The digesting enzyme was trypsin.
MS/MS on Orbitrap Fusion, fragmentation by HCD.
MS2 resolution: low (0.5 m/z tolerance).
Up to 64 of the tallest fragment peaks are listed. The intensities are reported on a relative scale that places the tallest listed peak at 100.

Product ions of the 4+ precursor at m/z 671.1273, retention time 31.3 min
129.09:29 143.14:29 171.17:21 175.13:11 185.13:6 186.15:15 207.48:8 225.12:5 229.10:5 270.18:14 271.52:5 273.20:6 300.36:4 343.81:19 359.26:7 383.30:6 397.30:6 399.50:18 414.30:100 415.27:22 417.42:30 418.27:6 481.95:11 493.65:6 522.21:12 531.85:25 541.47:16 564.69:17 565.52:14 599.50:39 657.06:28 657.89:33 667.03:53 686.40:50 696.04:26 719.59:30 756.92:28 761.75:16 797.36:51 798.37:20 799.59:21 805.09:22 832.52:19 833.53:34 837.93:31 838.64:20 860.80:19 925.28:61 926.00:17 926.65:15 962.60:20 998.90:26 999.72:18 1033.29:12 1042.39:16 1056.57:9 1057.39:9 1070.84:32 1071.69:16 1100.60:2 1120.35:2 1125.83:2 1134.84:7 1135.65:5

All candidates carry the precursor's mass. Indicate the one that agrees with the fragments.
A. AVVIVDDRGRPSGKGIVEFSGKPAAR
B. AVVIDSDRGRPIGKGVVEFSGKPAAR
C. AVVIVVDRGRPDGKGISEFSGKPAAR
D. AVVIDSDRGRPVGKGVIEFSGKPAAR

A
b and y ion matches: 29 for A, 27 for B, 27 for C and 26 for D.

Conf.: 99%
Peaks accounted for:
414.30  y4
925.28  b18²⁺
667.03  precursor-H2O⁴⁺
686.40  y7
599.50  y6
833.53  y8
1070.84  b21²⁺
837.93  y24³⁺
417.42  y8²⁺
143.14  a2
756.92  b22³⁺
998.90  b19²⁺
696.04  y20³⁺
805.09  y23³⁺
415.27  y4+i
171.17  b2
962.60  y9
860.80  b17²⁺
343.81  y7²⁺
541.47  b10²⁺
1042.39  b20²⁺
270.18  b3
1033.29  b20-H2O²⁺
175.13  y1
481.95  y9²⁺
1134.84  b22²⁺
383.30  b4
397.30  y4-NH3
229.10  y2-NH3